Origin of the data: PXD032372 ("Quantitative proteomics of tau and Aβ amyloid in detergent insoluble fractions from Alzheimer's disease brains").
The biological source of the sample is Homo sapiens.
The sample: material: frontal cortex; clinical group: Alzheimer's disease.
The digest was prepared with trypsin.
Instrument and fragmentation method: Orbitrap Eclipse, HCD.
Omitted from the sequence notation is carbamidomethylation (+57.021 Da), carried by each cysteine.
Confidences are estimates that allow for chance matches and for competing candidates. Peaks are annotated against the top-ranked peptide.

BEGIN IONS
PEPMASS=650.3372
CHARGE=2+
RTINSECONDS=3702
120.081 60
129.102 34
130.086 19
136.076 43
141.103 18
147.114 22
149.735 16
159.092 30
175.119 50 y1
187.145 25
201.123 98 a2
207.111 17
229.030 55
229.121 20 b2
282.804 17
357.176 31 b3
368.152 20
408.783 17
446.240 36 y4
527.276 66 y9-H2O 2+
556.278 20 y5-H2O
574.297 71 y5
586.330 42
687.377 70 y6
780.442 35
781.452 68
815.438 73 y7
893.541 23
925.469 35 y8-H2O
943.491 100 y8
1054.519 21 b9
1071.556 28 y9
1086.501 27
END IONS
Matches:
- DLQQQLQEAAR: 99%
Formula: C53H90N18O20
Monoisotopic mass: 1298.6579 Da
Error: +1.5 ppm
Backbone bonds with an ion: 8 of 10
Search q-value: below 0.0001
Measured neutral mass: 1298.660 Da
Order not shown by the fragments: D1-L2, E8-A9